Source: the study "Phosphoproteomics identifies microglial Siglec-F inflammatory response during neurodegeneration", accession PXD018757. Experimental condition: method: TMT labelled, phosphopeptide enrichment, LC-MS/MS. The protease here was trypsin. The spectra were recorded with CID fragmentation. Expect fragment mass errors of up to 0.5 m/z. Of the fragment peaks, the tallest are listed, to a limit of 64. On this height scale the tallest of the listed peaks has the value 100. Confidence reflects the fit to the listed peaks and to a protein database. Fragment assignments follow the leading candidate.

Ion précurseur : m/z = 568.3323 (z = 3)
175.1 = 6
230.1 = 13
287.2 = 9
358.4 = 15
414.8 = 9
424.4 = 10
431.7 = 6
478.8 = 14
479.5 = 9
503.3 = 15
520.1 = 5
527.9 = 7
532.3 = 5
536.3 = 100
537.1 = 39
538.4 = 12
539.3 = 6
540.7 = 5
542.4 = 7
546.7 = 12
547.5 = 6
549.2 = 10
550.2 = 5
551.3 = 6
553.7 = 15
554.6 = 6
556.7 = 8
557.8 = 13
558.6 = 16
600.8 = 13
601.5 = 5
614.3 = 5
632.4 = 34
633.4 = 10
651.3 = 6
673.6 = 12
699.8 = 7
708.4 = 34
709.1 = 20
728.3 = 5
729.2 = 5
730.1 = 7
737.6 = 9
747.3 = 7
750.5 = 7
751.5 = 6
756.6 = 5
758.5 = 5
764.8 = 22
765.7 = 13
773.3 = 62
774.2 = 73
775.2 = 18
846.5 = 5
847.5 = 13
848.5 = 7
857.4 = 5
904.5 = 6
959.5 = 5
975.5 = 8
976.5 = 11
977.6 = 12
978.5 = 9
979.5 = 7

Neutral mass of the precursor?
A neutral mass of 1701.975 Da follows from (m/z − 1.00728) × 3.

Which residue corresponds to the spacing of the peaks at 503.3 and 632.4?
The residue matching the gap of 129.1 is glutamate (E), residue mass 129.0.

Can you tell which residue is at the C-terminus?
That is arginine (R).

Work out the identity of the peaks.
[(175.1, "y_1 +R"), (503.3, "y_4 +TNL"), (632.4, "y_5 +E"), (747.3, "y_6 +D"), (673.6, "y_9²⁺ +K[+229.1629]LQ"), (414.8, "b_3²⁺ +[+229.1629]-QK[+229.1629]L"), (478.8, "b_4²⁺ +Q"), (536.3, "b_5²⁺ +D"), (600.8, "b_6²⁺ +E"), (651.3, "b_7²⁺ +T"), (708.4, "b_8²⁺ +N"), (764.8, "b_9²⁺ +L"), (857.4, "y_7-H2O"), (358.4, "b_2²⁺ or b_1"), (633.4, "y_5 isotope")]

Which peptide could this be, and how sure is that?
{"[+229.1629]-QK[+229.1629]LQDETNLR": "very strong"}